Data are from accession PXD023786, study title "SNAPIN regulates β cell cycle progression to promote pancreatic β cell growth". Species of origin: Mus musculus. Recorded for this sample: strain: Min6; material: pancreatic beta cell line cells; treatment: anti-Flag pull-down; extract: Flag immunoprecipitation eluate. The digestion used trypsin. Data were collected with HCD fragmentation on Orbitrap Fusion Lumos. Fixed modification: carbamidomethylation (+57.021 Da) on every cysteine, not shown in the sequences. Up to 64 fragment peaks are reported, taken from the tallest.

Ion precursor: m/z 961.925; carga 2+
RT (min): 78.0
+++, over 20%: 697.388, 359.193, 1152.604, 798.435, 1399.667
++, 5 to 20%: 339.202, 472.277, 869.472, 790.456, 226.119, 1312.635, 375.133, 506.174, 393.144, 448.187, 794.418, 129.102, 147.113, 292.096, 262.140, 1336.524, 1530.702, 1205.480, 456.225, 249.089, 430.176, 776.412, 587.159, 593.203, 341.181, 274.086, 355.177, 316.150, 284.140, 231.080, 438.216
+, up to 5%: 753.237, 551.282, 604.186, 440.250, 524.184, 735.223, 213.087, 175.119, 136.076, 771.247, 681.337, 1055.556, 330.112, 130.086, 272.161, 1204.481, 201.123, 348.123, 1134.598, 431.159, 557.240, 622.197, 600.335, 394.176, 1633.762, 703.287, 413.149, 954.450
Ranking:
* GSM[+15.9949]TMSCPWATPQLPDK, probability 99%
Modified residues: oxidation on M3 | Calculated mass: 1921.8372 Da | Share of listed intensity explained: 79% | Cleavages seen: 14 of 16 | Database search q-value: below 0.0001 | Organism: Mus musculus | Measured neutral mass: 1921.835 Da
Interpreted peaks: 147.11 = y1+, 262.14 = y2+, 359.19 = y3+, 472.28 = y4+, 600.34 = y5+, 697.39 = y6+, 798.44 = y7+, 869.47 = y8+, 1055.56 = y9+, 1152.60 = y10+, 1312.64 = y11+, 1399.67 = y12+, 1530.70 = y13+, 292.10 = b3+, 393.14 = b4+, 524.18 = b5+, 771.25 = b7+, 129.10 = y1-H2O+, 130.09 = y1-NH3+, 341.18 = y3-H2O+, 1134.60 = y10-H2O+, 274.09 = b3-H2O+, 375.13 = b4-H2O+, 506.17 = b5-H2O+, 593.20 = b6-H2O+, 753.24 = b7-H2O+, 213.09 = internal PD, 226.12 = internal PQ, 231.08 = internal M[+15.9949]T-H2O, 249.09 = internal M[+15.9949]T, 284.14 = internal PW, 339.20 = internal PQL, 355.18 = internal PWA, 440.25 = internal TPQL, 456.23 = internal PWAT, 551.28 = internal PQLPD, 681.34 = internal PWATPQ